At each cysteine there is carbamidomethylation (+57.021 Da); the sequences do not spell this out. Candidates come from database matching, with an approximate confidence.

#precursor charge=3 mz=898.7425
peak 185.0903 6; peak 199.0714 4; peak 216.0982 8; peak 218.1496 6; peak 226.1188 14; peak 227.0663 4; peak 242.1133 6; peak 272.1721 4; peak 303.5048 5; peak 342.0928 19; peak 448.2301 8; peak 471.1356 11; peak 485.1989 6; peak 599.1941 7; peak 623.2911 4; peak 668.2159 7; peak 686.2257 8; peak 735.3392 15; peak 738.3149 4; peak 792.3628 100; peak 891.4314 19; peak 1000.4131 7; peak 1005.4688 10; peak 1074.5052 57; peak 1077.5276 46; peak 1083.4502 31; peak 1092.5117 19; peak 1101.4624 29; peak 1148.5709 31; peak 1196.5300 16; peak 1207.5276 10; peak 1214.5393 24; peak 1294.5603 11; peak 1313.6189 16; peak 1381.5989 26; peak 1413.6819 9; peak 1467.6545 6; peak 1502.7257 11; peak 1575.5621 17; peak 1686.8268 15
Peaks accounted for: 448.2301 y3, 735.3392 y6, 792.3628 y7, 891.4314 y8, 1005.4688 y9, 1092.5117 y10, 1207.5276 y11, 1294.5603 y12, 1381.5989 y13, 623.2911 b6, 738.3149 b7, 1000.4131 b9, 1101.4624 b10, 1214.5393 b11, 1313.6189 b12, 1074.5052 y10-H2O, 1083.4502 b10-H2O, 1196.5300 b11-H2O, 216.0982 int GGT
Suggested sequence: ANNSVHDFDTIVSSDSNVGGTESWR, probability 99%
Mods: none | Bond coverage: 14 of 24 | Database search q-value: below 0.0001 | Source protein: Clathrin light chain (G4VKR5) | Location: 79-103 | Residues the ladder does not order: A1-H6, F8-D9, G20-E22, S23-R25

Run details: The origin of the sample is Schistosoma mansoni. Enzyme used for proteolysis: trypsin.